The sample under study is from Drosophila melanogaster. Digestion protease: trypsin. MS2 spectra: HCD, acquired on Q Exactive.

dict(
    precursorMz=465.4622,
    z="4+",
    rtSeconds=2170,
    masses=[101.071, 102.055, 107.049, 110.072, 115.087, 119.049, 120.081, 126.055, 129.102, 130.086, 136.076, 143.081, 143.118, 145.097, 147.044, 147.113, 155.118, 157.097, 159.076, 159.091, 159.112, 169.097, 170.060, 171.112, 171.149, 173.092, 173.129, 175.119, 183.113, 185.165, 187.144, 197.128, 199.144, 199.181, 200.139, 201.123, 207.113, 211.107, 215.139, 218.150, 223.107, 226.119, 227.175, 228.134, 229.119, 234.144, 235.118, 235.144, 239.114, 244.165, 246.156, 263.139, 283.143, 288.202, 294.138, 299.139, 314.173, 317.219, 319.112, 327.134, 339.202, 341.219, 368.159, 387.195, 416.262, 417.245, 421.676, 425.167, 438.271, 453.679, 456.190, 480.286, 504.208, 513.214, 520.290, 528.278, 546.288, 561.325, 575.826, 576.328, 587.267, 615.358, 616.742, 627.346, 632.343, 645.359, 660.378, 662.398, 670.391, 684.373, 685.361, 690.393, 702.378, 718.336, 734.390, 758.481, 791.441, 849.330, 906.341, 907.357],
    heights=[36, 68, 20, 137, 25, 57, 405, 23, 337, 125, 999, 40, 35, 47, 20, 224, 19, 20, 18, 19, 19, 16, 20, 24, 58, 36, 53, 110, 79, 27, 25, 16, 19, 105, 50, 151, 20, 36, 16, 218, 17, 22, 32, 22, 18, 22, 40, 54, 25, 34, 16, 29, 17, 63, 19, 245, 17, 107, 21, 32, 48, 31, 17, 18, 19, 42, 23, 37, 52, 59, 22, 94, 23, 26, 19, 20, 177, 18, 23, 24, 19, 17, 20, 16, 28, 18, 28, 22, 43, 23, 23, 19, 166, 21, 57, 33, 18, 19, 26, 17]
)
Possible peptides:
1. YYPHTHNM[Oxidation]DGFYVAK | very strong
Mods: oxidation on M8
Chemical formula: C86H115N21O24S
Calculated monoisotopic mass: 1857.8145 Da
Precursor mass error: +2.8 ppm
Intensity explained: 57%
Cleavages seen: 7 of 14
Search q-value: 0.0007
Organism: Drosophila melanogaster
Neutral mass: 1857.820 Da
Stretches of unproven order: P3-D9
Ions assigned:
m/z 110.072: imm H
m/z 120.081: imm F
m/z 129.102: y1-H2O+
m/z 130.086: y1-NH3+
m/z 136.076: imm Y
m/z 143.118: internal VA-CO
m/z 147.113: y1+
m/z 159.112: y3++
m/z 171.112: internal VA
m/z 200.139: y2-H2O+
m/z 201.123: y2-NH3+
m/z 218.150: y2+
m/z 235.118: internal PH
m/z 235.144: internal YV-CO
m/z 239.114: internal HT
m/z 263.139: internal YV
m/z 299.139: a2+
m/z 317.219: y3+
m/z 327.134: b2+
m/z 368.159: internal GFY
m/z 480.286: y4+
m/z 587.267: internal PHTHN
m/z 616.742: b10++
m/z 627.346: y5+
m/z 684.373: y6+